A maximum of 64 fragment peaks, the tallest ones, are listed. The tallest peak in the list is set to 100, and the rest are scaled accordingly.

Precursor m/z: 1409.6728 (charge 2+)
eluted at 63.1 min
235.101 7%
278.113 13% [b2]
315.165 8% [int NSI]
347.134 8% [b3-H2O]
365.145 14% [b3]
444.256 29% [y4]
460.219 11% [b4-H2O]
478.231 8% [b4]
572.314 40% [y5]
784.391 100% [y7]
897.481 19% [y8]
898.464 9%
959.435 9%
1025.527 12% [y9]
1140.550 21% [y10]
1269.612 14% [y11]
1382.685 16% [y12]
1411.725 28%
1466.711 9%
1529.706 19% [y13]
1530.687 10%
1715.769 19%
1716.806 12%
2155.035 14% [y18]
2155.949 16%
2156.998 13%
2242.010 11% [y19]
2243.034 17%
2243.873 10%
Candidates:
- YNSIVSPDNLWM(ox)LEDQLPDQPTAR | very strong
Mods: oxidation on M12
Formula: C123H188N32O42S
Precursor error: +1.1 ppm
Intensity explained: 69%
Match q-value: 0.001
Protein: VWFD domain-containing protein (CAUS1442_LOCUS2812, A0A7R9WQ56)
Residues: 631-654
Species: Craspedostauros australis
Measured neutral mass: 2817.331 Da
Order taken from the database: Y1-N2, P7-W11, P18-D19, P21-R24

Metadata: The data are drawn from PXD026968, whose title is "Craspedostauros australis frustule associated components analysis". The sample under study is from Craspedostauros australis. Recorded for this sample: material: frustule (cell wall) extract. The proteins had been digested by trypsin. Measured on Q Exactive HF.